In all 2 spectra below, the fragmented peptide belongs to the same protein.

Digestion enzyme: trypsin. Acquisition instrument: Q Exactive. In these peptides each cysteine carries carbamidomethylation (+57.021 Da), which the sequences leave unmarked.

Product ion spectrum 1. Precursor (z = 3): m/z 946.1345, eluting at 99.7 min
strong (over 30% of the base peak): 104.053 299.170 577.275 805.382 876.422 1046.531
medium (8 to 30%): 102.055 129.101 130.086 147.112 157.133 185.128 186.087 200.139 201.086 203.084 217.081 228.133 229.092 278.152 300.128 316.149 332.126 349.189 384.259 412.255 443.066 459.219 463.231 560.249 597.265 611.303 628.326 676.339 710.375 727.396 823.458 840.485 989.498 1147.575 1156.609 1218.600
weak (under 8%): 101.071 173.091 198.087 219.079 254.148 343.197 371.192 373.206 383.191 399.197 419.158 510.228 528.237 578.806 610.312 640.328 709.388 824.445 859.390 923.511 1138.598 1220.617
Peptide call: LANLSEVITQSMAEMATGIAEVNNAMK
How sure: 99%
Annotated peaks: 101.07 (immonium Q) | 102.06 (immonium E) | 104.05 (immonium M) | 129.10 (y_1-H2O) | 130.09 (y_1-NH3) | 147.11 (y_1) | 157.13 (a_2) | 173.09 (int(AT)) | 185.13 (b_2) | 186.09 (int(AN)) | 200.14 (int(NL-CO)) | 201.09 (int(AE)) | 203.08 (int(MA)) | 217.08 (int(SE)) | 219.08 (int(SM)) | 228.13 (int(NL)) | 229.09 (int(NN)) | 278.15 (y_2) | 299.17 (b_3) | 300.13 (int(NNA)) | 316.15 (int(SEV)) | 332.13 (int(MAE)) | 343.20 (int(ITQ)) | 349.19 (y_3) | 371.19 (int(GIAE)) | 384.26 (a_4) | 399.20 (int(VNNA)) | 412.26 (b_4) | 419.16 (int(SMAE)) | 463.23 (y_4) | 560.25 (y_5-NH3) | 577.28 (y_5) | 610.31 (b_6-H2O) | 611.30 (b_6-NH3) | 628.33 (b_6) | 676.34 (y_6) | 709.39 (b_7-H2O) | 710.38 (b_7-NH3) | 727.40 (b_7) | 805.38 (y_7) | 823.46 (b_8-NH3) | 840.49 (b_8) | 859.39 (y_8-NH3) | 876.42 (y_8) | 923.51 (b_9-H2O) | 989.50 (y_9) | 1046.53 (y_10) | 1138.60 (b_11-H2O) | 1147.58 (y_11) | 1156.61 (b_11) | 1218.60 (y_12)

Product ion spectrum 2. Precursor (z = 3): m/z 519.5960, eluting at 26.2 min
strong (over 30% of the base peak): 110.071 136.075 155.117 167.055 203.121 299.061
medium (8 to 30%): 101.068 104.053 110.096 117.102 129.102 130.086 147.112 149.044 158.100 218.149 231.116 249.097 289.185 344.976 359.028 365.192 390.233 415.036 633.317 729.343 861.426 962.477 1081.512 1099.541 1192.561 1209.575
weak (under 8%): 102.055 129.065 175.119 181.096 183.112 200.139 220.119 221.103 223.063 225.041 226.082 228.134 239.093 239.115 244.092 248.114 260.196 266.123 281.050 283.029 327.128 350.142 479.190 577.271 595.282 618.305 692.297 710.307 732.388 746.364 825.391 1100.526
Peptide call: VMVQHTEVNETAAK
How sure: 99%
Annotated peaks: 102.06 (immonium E) | 104.05 (immonium M) | 110.07 (immonium H) | 129.10 (y_1-H2O) | 130.09 (y_1-NH3) | 147.11 (y_1) | 200.14 (y_2-H2O) | 203.12 (a_2) | 218.15 (y_2) | 231.12 (b_2) | 289.19 (y_3) | 365.19 (int(VQH)) | 390.23 (y_4) | 633.32 (y_6) | 732.39 (y_7) | 825.39 (b_7) | 861.43 (y_8) | 962.48 (y_9) | 1081.51 (y_10-H2O) | 1099.54 (y_10) | 1209.58 (y_11-H2O)

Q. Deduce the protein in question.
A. Methyl-accepting transducer domain-containing protein (HMPREF9195_01972, A0AA87NPC6, Treponema medium).

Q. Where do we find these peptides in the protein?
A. VMVQHTEVNETAAK (399-412), LANLSEVITQSMAEMATGIAEVNNAMK (640-666).

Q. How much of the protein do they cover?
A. 41 of 691 residues, which is 6%.